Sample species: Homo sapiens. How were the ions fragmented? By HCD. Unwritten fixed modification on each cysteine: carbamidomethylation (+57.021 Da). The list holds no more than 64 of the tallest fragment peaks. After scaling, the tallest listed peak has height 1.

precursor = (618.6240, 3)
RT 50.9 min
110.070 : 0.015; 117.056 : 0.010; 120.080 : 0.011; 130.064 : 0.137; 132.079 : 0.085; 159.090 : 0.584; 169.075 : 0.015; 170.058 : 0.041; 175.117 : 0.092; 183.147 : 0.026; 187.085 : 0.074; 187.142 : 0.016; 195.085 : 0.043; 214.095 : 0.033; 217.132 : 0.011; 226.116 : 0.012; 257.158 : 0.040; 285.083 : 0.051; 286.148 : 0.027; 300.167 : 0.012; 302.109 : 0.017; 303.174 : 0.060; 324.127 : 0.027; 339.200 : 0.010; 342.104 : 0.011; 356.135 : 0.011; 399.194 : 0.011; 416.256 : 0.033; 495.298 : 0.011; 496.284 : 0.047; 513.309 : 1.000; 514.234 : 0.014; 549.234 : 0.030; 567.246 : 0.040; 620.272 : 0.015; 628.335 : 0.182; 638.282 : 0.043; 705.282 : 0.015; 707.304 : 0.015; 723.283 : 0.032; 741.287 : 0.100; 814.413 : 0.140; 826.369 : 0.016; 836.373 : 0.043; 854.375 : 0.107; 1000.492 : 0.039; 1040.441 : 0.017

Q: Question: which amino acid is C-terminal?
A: Residue: arginine (R).

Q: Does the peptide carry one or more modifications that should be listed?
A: None.

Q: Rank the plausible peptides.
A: HEGSVACLWWDPIQR - 98%

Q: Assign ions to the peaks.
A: 513.309 (y4+) | 159.090 (immonium W) | 628.335 (y5+) | 814.413 (y6+) | 854.375 (b8+) | 741.287 (b7+) | 175.117 (y1+) | 303.174 (y2+) | 496.284 (y4-NH3+) | 257.158 (y4++) | 1000.492 (y7+) | 416.256 (y3+) | 723.283 (b7-H2O+) | 324.127 (b3+) | 286.148 (y2-NH3+) | 302.109 (WD internal) | 1040.441 (b9+) | 110.070 (immonium H) | 300.167 (LW internal) | 495.298 (y4-H2O+) | 399.194 (y6-NH3++) | 339.200 (PIQ internal)

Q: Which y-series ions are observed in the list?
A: y1, y2, y3, y4, y5, y6 and y7.

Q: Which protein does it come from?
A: WD repeat and FYVE domain-containing protein 1 (WDFY1, Q8IWB7), residues 198 to 212.

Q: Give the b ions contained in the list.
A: b3, b7, b8 and b9.

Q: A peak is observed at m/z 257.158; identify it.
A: The ion y4++ accounts for m/z 257.158: the last 4 residues (PIQR), charge 2+.